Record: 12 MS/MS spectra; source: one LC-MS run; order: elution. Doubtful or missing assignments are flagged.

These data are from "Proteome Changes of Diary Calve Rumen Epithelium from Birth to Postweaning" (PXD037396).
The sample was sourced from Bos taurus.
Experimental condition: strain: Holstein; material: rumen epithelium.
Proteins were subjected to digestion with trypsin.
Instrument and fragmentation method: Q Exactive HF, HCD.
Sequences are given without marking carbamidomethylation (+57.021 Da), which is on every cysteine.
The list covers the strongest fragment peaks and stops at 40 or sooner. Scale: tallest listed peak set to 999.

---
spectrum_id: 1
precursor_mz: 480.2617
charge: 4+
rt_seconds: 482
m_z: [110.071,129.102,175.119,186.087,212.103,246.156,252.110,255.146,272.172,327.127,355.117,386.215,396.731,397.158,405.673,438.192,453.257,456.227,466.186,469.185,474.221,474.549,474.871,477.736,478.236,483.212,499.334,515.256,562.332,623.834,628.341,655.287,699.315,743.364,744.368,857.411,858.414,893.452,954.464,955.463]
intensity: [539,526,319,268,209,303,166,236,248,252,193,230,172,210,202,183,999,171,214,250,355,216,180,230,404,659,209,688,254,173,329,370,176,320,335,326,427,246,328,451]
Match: KQQSTVPQKPHQVADAR - high
Mods: none
Elemental formula: C81H136N28O26
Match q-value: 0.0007
Protein's organism: Bos taurus
Annotation:
ion	m/z
imm(H)	110.071
y1	175.119
y2	246.156
y11++	623.834
y8	893.452
Apparently also in the isolation window: KGCHPNDIENPR (3+), giving y2 272.172, y3 386.215, b4 483.212, y4 515.256, y5 628.341, y6 743.364, y7 857.411, y8 954.464

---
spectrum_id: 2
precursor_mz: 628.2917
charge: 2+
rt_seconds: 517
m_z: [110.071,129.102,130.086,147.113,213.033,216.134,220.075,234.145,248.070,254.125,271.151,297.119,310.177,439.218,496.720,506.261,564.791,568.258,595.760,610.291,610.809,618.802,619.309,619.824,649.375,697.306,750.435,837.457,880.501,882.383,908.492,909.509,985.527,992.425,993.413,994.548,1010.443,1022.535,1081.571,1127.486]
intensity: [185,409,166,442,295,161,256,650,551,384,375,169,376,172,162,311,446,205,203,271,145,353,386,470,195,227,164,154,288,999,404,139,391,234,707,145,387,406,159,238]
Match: KGGDGYVDTESK - high
Mods: none
Elemental formula: C52H82N14O22
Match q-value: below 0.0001
Protein's organism: Bos taurus
Annotation:
ion	m/z
y1-H2O	129.102
y1-NH3	130.086
y1	147.113
y2-H2O	216.134
y2	234.145
y11	1127.486
Apparently also in the isolation window: SCQGQEEEYK (2+), giving b2 248.070, y2 310.177, y3 439.218, y4 568.258, y5 697.306, y7 882.383, y8 1010.443

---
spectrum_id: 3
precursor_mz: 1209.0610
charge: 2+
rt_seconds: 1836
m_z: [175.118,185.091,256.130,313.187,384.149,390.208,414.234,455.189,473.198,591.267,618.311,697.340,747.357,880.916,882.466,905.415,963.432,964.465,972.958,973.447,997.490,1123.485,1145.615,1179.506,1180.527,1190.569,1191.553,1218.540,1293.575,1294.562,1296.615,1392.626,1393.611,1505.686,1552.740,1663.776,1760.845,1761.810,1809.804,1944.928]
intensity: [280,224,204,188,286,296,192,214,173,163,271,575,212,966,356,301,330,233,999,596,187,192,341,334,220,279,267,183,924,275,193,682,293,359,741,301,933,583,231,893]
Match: ASADGAPSPGTLVNSESEEEVQSR - very high
Mods: none
Elemental formula: C97H157N29O43
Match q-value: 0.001
Protein's organism: Bos taurus
Annotation:
ion	m/z
y1	175.118
int(PS)	185.091
int(APS)	256.130
b5-H2O	384.149
y3	390.208
int(LVNS)	414.234
b6-H2O	455.189
b6	473.198
y5	618.311
y6	747.357
y16++	880.916
y8	963.432
y18++	972.958
y10	1179.506
y12	1392.626
y13	1505.686
y15	1663.776
y16	1760.845
y18	1944.928

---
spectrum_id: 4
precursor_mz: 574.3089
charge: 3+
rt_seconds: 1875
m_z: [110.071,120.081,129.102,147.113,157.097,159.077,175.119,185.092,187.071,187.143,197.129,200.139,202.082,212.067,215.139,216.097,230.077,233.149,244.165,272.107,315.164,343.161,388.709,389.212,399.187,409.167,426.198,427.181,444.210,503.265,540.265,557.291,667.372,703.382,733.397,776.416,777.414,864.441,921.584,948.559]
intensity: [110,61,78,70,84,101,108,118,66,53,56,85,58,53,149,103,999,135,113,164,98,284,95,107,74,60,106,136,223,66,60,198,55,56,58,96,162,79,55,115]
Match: GTMVPSEAPLLHNQVK - low
Annotation:
ion	m/z
imm(H)	110.071
y1-H2O	129.102
y1	147.113
b2	159.077
b3-H2O	272.107
y8	948.559

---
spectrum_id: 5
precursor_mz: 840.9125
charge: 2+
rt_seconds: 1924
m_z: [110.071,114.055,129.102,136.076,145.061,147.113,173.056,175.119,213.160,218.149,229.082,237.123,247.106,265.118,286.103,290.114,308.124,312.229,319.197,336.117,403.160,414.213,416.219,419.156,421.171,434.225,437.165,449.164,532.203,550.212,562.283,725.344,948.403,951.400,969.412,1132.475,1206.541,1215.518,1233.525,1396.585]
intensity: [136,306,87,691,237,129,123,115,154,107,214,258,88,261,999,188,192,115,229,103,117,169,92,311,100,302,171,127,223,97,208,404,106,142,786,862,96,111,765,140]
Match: LVVVCVM(ox)NNVTCTR - low
Annotation:
ion	m/z
y1	175.119
b2	213.160
b3	312.229
y10-CH4SO	1206.541

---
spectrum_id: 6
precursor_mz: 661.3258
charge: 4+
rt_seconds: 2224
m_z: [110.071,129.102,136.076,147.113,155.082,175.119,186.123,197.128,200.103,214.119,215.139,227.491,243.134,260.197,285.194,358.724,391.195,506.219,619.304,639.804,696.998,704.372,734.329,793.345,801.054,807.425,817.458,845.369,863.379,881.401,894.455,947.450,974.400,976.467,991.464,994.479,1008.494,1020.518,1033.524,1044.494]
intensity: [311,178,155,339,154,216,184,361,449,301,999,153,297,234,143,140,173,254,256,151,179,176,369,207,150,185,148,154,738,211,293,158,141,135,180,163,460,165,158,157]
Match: EIVNVGHSFHVNFEDSDNRSVLK - high
Mods: none
Elemental formula: C115H176N34O38
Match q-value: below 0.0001
Annotation:
ion	m/z
imm(H)	110.071
y1-H2O	129.102
y1	147.113
a2	215.139
b2	243.134
y2	260.197
y6++	358.724
y16++	947.450
y9	1033.524
y18++	1044.494

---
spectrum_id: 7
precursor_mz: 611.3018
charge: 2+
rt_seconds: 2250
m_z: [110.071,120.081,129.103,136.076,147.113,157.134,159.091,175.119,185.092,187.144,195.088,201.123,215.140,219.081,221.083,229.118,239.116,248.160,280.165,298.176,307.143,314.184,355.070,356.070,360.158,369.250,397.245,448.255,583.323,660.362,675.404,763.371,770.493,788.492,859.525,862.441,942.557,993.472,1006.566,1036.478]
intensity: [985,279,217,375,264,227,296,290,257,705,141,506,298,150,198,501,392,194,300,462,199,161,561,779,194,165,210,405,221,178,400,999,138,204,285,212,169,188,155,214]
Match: DLMVPNDVYR - high
Mods: none
Elemental formula: C53H84N14O17S
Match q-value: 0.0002
Protein's organism: Bos taurus
Annotation:
ion	m/z
imm(Y)	136.076
y1	175.119
a2	201.123
b2	229.118
b3	360.158
y6	763.371
y7	862.441
y8	993.472

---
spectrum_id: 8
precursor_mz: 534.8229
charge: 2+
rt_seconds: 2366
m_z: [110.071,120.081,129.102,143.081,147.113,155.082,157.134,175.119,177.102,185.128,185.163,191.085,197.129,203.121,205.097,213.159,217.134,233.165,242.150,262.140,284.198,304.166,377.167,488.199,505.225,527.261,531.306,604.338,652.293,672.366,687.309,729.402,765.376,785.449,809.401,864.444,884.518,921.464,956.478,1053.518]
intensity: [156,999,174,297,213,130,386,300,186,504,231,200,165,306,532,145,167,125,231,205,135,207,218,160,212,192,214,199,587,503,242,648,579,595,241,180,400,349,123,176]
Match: ALVLTEIGPR - high
Mods: none
Elemental formula: C48H85N13O14
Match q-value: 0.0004
Protein's organism: Bos taurus
Annotation:
ion	m/z
a2	157.134
y1	175.119
b2	185.128
b3	284.198
y6	672.366
y7	785.449
y8	884.518
Apparently also in the isolation window: FGVLFQDDK (2+), giving y1 147.113, b2 205.097, y2 262.140, b3 304.166, y3 377.167, y4 505.225, y5 652.293, y6 765.376, y7 864.444, y8 921.464

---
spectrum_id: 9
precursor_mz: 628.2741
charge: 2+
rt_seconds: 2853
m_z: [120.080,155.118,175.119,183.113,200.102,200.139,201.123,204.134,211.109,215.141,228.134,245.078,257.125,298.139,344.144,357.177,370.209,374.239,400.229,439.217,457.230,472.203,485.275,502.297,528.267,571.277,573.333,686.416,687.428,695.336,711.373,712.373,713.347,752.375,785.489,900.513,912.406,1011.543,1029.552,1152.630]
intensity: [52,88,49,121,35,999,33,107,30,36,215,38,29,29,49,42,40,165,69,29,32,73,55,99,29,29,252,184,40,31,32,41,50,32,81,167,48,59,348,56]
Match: DDLCDYWIR - high
Mods: only the fixed ones
Elemental formula: C55H78N14O18S
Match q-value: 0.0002
Protein's organism: Bos taurus
Annotation:
ion	m/z
y1	175.119
b3	344.144
y5	752.375
y6	912.406
Apparently also in the isolation window: NIEDVIAQGIGK (2+), giving y2 204.134, b2 228.134, b3 357.177, y4 374.239, b4 472.203, y5 502.297, y6 573.333, y7 686.416, y8 785.489, y9 900.513, y10 1029.552

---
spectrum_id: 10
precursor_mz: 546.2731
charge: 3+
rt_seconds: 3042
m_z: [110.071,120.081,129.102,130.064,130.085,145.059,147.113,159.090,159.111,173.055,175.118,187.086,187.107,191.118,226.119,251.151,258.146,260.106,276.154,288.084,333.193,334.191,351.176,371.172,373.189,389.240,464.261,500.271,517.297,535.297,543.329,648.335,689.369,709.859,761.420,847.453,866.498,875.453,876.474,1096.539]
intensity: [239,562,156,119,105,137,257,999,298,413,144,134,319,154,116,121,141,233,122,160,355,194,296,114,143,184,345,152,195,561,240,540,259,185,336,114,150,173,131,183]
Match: DGDPSWIHSVPIWK - high
Mods: none
Elemental formula: C77H109N19O21
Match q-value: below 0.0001
Protein's organism: Bos taurus
Annotation:
ion	m/z
imm(H)	110.071
y1-H2O	129.102
y1-NH3	130.085
a2	145.059
y1	147.113
imm(W)	159.090
b2	173.055
b3	288.084
y2	333.193
int(PSW)	371.172
y4	543.329
y7	866.498
Apparently also in the isolation window: NVHLAPGWLMQLEK (3+), giving y2 276.154, b3 351.176, y3 389.240, b4 464.261, y4 517.297, b5 535.297, y5 648.335, b7 689.369, y6 761.420, b8 875.453

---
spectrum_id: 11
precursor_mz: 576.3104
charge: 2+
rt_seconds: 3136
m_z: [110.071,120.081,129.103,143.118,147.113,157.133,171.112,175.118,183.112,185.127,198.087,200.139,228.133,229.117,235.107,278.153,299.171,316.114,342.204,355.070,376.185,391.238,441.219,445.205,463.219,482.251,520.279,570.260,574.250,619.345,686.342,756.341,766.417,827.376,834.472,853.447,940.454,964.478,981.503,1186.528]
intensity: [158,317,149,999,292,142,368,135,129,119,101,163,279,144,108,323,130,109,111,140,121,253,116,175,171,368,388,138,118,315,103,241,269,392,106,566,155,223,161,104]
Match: GLQSFVELMK - very high
Mods: none
Elemental formula: C52H86N12O15S
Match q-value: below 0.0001
Protein's organism: Bos taurus
Annotation:
ion	m/z
imm(F)	120.081
y1-H2O	129.103
a2	143.118
y1	147.113
b2	171.112
int(VE)	229.117
int(SF)	235.107
y2	278.153
b3	299.171
int(VEL)	342.204
int(FVE)	376.185
y3	391.238
int(SFVE)	463.219
y8-H2O++	482.251
y4	520.279
y5	619.345
y6	766.417
y7	853.447
y8-NH3	964.478
y8	981.503

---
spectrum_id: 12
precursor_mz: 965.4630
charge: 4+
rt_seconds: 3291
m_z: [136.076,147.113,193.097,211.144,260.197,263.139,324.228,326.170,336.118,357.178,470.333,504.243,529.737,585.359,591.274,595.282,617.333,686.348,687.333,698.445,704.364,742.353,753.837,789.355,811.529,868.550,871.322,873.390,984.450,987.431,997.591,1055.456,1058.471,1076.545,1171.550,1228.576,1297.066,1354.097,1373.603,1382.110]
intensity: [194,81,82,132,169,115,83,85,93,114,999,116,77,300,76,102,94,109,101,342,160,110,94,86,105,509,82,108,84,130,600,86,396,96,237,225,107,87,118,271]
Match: GTEVAHFMNALGYDAMALGNHEFDNGVEGLIDPLLK - very high
Mods: none
Elemental formula: C171H260N44O54S2
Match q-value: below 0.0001
Protein's organism: Bos taurus
Annotation:
ion	m/z
imm(Y)	136.076
y1	147.113
int(PL)	211.144
y2	260.197
int(PLL)	324.228
int(IDP)	326.170
int(GYD)	336.118
y4	470.333
b10++	529.737
y5	585.359
b6	595.282
y6	698.445
b7	742.353
b14++	753.837
b15++	789.355
y7	811.529
y8	868.550
b8	873.390
b9	987.431
y9	997.591
b10	1058.471
b11	1171.550
b12	1228.576
b26++	1382.110